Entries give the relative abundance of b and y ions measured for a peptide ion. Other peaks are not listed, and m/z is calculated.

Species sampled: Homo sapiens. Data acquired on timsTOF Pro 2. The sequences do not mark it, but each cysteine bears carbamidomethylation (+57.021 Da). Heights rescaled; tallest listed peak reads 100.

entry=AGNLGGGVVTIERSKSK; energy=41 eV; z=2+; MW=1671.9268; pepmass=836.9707
mass,Rel. Int.,Ion
470.236,100.0,b6
626.326,80.7,b8
1439.797,68.7,b15
1047.616,67.3,y9
243.109,66.7,b3
1203.706,52.7,y11
449.272,52.0,y4
605.373,50.7,y5
734.416,42.0,y6
1311.702,39.3,b14
948.547,32.7,y8
1146.684,25.3,y10
1430.833,21.3,y14
1260.727,17.3,y12
1317.749,14.7,y13
847.500,6.0,y7

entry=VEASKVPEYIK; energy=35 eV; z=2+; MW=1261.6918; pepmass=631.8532
mass,Rel. Int.,Ion
649.356,100.0,y5
1034.588,74.4,y9
515.282,68.9,b5
423.260,60.1,y3
748.424,54.7,y6
300.155,52.2,b3
614.351,48.3,b6
229.118,38.9,b2
260.197,38.9,y2
876.519,36.0,y7
387.187,32.0,b4
1163.631,31.5,y10
1003.509,28.6,b9
840.446,27.6,b8
963.551,25.6,y8
1116.594,22.2,b10

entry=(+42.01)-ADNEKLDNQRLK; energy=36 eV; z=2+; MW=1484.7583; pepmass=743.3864
mass,Rel. Int.,Ion
658.399,100.0,y5
472.167,85.5,b4
544.357,75.0,y4
773.426,72.6,y6
600.262,62.1,b5
886.510,52.4,y7
1014.605,50.8,y8
828.373,33.9,b7

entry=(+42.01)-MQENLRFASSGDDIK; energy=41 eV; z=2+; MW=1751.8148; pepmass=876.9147
mass,Rel. Int.,Ion
260.197,100.0,y2
1493.633,68.4,b13
961.456,59.7,b7
1032.493,51.8,b8
1119.525,50.3,b9
814.388,46.8,b6
545.202,44.6,b4
939.442,36.7,y9
658.286,33.8,b5
1606.717,25.9,b14
634.304,19.4,y6

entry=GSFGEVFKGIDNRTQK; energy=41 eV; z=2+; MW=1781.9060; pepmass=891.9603
mass,Rel. Int.,Ion
931.496,100.0,y8
874.474,97.3,y7
646.363,69.1,y5
1137.557,68.2,b11
577.262,60.9,b6
852.425,47.3,b8
1022.531,27.3,b10
1059.591,10.9,y9

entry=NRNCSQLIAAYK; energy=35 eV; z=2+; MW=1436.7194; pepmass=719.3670
mass,Rel. Int.,Ion
271.151,100.0,b2
310.176,79.9,y2
545.225,73.8,b4
1128.558,72.5,b10
873.400,67.8,b7
452.250,62.4,y4
760.315,56.4,b6
565.334,40.9,y5
986.484,36.2,b8
1291.621,25.5,b11
1167.583,14.1,y10
1057.521,12.8,b9

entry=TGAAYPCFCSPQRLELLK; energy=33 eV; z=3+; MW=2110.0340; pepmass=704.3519
mass,Rel. Int.,Ion
824.421,100.0,y13(2+)
301.151,49.0,b4
464.214,47.6,b5
905.953,39.7,y14(2+)
976.990,37.3,y16(2+)
941.471,32.6,y15(2+)
502.324,31.4,y4
695.879,30.9,y11(2+)
721.297,28.7,b7
230.114,23.5,b3
260.197,21.6,y2
373.281,20.1,y3
771.509,18.9,y6
1083.652,15.7,y9
561.267,14.0,b6
498.814,13.7,y8(2+)
1243.683,10.3,y10
1005.500,2.7,y17(2+)
775.895,2.2,y12(2+)
899.567,2.2,y7

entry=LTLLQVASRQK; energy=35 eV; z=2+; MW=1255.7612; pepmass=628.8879
mass,Rel. Int.,Ion
816.469,100.0,y7
589.342,52.3,y5
441.307,47.1,b4
929.553,43.4,y8
688.410,33.5,y6
328.223,29.2,b3
1042.637,28.0,y9
431.272,27.4,y3
739.471,25.5,b7
668.434,24.9,b6
982.604,24.3,b9
569.366,17.8,b5
1143.684,9.5,y10
518.305,6.8,y4
826.503,2.8,b8

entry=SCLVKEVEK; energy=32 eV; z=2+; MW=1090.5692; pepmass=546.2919
mass,Rel. Int.,Ion
361.154,100.0,b3
504.266,62.3,y4
731.430,61.4,y6
717.360,52.5,b6
844.514,50.4,y7
632.361,49.1,y5
816.428,47.9,b7
375.224,47.0,y3
1004.544,45.3,y8
276.155,44.1,y2
248.070,37.7,b2
945.471,36.9,b8
588.317,28.4,b5
460.222,23.7,b4

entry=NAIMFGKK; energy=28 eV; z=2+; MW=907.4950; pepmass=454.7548
mass,Rel. Int.,Ion
723.422,100.0,y6
479.298,54.6,y4
610.338,48.8,y5
332.229,43.0,y3
794.459,42.0,y7
762.397,25.1,b7
299.171,23.2,b3